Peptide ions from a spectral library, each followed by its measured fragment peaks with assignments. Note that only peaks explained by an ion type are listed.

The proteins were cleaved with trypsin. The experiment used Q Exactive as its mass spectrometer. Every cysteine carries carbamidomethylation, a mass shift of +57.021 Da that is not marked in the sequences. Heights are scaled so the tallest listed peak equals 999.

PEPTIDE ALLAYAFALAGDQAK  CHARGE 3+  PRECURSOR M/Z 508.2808
120.0809	536	F immonium
129.1020	114	y1-H2O
136.0757	366	Y immonium
147.1126	153	y1
157.1337	796	a2
185.1284	508	b2
207.1130	192	int(AY-CO)
218.1498	180	y2
219.1131	190	int(AF)
235.1077	221	int(AY)
244.0930	210	int(DQ)
256.1659	65	int(ALA)
298.2123	123	b3
301.1150	143	int(GDQ)
306.1455	122	int(AYA)
328.1988	87	y3-H2O
329.1825	120	y3-NH3
332.1974	74	int(FAL)
346.2090	137	y3
348.1923	151	int(LAY)
357.1776	60	int(LAGD)
369.2516	71	b4
372.1516	139	int(AGDQ)
403.2347	97	int(AFAL)
419.2294	112	int(LAYA)
453.2108	56	int(AYAF)
461.2353	150	y4
518.2570	692	y5
589.2938	999	y6
603.3518	81	b6
702.3802	267	y7
750.4191	78	b7
773.4155	175	y8
920.4872	81	y9
991.5201	122	y10
Posterior probability: 0.99

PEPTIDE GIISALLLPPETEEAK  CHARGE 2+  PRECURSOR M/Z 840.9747
143.1176	37	a2
171.1129	30	b2
211.1435	13	int(LP)
218.1503	16	y2
227.1033	12	int(PE)
254.1496	39	int(ISA-H2O)
272.1601	63	int(ISA)
284.1969	50	b3
298.2125	25	int(ALL)
324.1555	35	int(PPE)
328.1498	21	int(PET)
329.1818	61	y3-H2O
347.1924	13	y3
353.2184	23	b4-H2O
371.2292	22	b4
385.2443	78	int(IISA)
414.2714	51	a5
421.2814	15	int(LLPP)
424.2555	142	b5-H2O
425.2032	18	int(PPET)
442.2660	130	b5
527.3553	57	a6
537.3384	94	b6-H2O
554.2437	71	int(PPETE)
555.3499	189	b6
577.2839	59	y5
640.4388	26	a7
650.4241	41	b7-H2O
668.4353	86	b7
683.2877	96	int(PPETEE)
706.3275	14	y6
803.3788	117	y7
882.4188	82	y8-H2O
900.4304	999	y8
995.5052	14	y9-H2O
1013.5153	136	y9
1126.6010	51	y10
1239.6852	35	y11
1397.7614	16	y13
Posterior probability: 0.99

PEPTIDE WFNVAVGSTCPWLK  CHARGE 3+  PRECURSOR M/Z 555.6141
120.0808	122	F immonium
130.0861	176	y1-NH3
133.0433	127	C(cam) immonium
147.1128	248	y1
159.0918	604	W immonium
186.1242	156	int(NV-CO)
214.1185	170	int(NV)
256.1445	206	int(PW-CO)
262.0862	127	int(TC)
262.1184	320	int(FN)
284.1392	448	int(PW)
285.1563	202	int(NVA)
306.1600	267	a2
334.1554	247	b2
361.1858	166	int(FNV)
397.2239	237	int(PWL)
432.2227	139	int(FNVA)
444.1717	255	int(CPW)
446.2776	144	y3
448.1993	329	b3
519.2701	173	a4
530.2380	199	b4-NH3
543.3306	999	y4
547.2674	155	b4
601.2775	268	b5-NH3
618.3018	231	b5
703.3585	326	y5
948.4599	456	y8
Posterior probability: 0.99

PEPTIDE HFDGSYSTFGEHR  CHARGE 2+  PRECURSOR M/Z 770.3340
110.0714	999	H immonium
120.0808	69	F immonium
157.1085	11	y1-H2O
158.0926	14	y1-NH3
175.1191	188	y1
257.1397	606	a2
263.1028	15	int(FD)
285.1347	486	b2
294.1683	11	y2-H2O
295.1516	32	y2-NH3
312.1779	220	y2
320.1237	15	int(FDG)
382.1507	148	b3-H2O
400.1614	66	b3
441.2213	12	y3
457.1849	24	b4
481.2181	20	y4-NH3
498.2415	58	y4
526.2061	22	b5-H2O
544.2162	27	b5
645.3101	46	y5
679.2849	14	a6
689.2685	14	b6-H2O
701.8039	17	y12^2+
707.2816	21	b6
729.3324	11	y6-NH3
746.3566	48	y6
761.3330	30	precursor-H2O^2+
776.3044	11	b7-H2O
816.3710	16	y7-NH3
833.3900	101	y7
979.4248	14	y8-NH3
996.4548	95	y8
1083.4862	57	y9
1122.4965	32	y10-H2O
1140.5073	350	y10
1200.4988	11	a11
1228.4939	18	b11
1237.5129	48	y11-H2O
1238.5166	76	y11-NH3
1255.5339	496	y11
1384.5980	26	y12-H2O
1385.5834	42	y12-NH3
1402.6038	310	y12
Posterior probability: 0.99